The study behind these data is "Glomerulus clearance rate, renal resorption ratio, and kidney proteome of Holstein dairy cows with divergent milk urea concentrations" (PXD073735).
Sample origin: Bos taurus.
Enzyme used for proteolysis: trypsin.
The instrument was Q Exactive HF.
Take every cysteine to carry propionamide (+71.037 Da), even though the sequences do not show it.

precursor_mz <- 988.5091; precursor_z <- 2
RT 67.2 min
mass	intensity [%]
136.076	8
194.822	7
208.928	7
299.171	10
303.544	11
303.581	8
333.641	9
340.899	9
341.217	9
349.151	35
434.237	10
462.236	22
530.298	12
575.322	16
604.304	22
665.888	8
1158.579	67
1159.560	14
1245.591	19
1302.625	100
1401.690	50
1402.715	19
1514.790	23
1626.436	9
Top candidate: YANLLVGSPSALADQATER
Confidence: strong, 90%
PTMs: none; Theoretical neutral mass: 1975.0011 Da; Precursor error: +1.3 ppm; Explained intensity: 76%; Backbone bonds with an ion: 7 of 18; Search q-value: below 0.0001; Source protein: Aspartate dehydrogenase domain-containing protein (ASPDH, A0AAA9RUK0); Organism: Bos taurus; Observed mass: 1975.004 Da; Residues whose order the peaks leave open: Y1-N3, P9-D14, Q15-R19
Fragment ions:
  604.304 y_5
  1158.579 y_11
  1245.591 y_12
  1302.625 y_13
  1401.690 y_14
  1514.790 y_15
  349.151 b_3
  462.236 b_4
  575.322 b_5
  299.171 int ANL
  341.217 int NLL
  136.076 imm. Y